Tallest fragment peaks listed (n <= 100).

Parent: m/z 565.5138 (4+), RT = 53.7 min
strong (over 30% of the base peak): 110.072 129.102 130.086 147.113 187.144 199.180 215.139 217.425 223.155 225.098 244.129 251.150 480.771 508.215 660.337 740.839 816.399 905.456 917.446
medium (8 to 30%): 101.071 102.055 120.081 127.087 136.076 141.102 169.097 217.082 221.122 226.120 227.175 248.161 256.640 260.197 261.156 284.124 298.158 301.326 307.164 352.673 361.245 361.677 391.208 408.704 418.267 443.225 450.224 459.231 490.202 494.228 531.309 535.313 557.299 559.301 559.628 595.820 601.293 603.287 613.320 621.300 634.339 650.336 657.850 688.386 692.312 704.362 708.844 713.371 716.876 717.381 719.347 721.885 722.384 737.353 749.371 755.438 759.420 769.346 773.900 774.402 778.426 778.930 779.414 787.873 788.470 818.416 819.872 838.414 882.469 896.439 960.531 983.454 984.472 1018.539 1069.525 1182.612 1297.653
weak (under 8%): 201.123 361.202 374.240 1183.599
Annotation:
y1: 147.113
y2: 248.161
y3: 361.245
y5: 535.313
y6: 650.336
y8: 838.414
y13++: 692.312
y14++: 740.839
y14+++: 494.228
y15++: 769.346
y16++: 819.872
b2: 225.098
b5: 508.215
b6: 621.300
b7++: 361.677
y1-H2O: 129.102
y1-NH3: 130.086
y14-CH4SO++: 708.844
y15-CH4SO++: 737.353
y16-CH4SO++: 787.873
b5-H2O: 490.202
b6-H2O: 603.287
b7-H2O++: 352.673
internal PGE: 284.124
immonium E: 102.055
immonium H: 110.072
immonium F: 120.081
Candidate: HSPGEITGPGGHFM(+15.99)TSDSSLTK (prob. 0.99)
Elemental formula: C95H147N27O35S
Mass error: -0.6 ppm
Explained intensity: 36%
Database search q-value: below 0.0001
Species: Mus musculus
Precursor neutral mass: 2258.026 Da
Stretches of unproven order: H1-S2, P3-E5, G10-M14, T15-S16

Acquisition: The specimen is from Mus musculus. Experimental condition: strain: C57BL/10J; extract: SDS lysate, MED FASP LysC and trypsin digest. Enzyme used for proteolysis: trypsin. Data were collected with HCD fragmentation on Q Exactive HF.